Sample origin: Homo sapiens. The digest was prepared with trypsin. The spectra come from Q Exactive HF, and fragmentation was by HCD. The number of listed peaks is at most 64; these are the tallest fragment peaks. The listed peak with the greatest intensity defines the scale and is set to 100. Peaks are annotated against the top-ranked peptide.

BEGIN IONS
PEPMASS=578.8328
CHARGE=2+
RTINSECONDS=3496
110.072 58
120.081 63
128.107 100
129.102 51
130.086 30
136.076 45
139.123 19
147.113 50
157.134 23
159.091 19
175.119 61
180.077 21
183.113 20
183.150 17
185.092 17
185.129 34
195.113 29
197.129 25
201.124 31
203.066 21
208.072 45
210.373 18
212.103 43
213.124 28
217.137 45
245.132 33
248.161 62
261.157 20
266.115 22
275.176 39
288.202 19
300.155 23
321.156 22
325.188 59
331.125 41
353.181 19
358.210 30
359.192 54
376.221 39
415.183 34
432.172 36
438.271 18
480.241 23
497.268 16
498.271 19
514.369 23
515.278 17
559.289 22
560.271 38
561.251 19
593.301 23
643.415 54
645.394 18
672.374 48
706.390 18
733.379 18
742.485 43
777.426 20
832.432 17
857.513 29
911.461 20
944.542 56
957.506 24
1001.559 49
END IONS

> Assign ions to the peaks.
y1: 175.119
y2: 288.202
y4: 514.369
y5: 643.415
y6: 742.485
y7: 857.513
y8: 944.542
y9: 1001.559
b2: 213.124
b3: 300.155
b4: 415.183
b2-H2O: 195.113
a1: 128.107
a2: 185.129

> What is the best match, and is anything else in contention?
[Acetyl]-IGSDVELLLR
Reliability: highly likely, 85%

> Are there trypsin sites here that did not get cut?
No.

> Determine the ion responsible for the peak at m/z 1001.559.
The ion y9 gives the peak at m/z 1001.559; it corresponds to the last 9 residues (GSDVELLLR), charge 1+.

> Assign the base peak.
The annotation at m/z 128.107 is a1, which stands for the first residue (I), charge 1+, minus CO.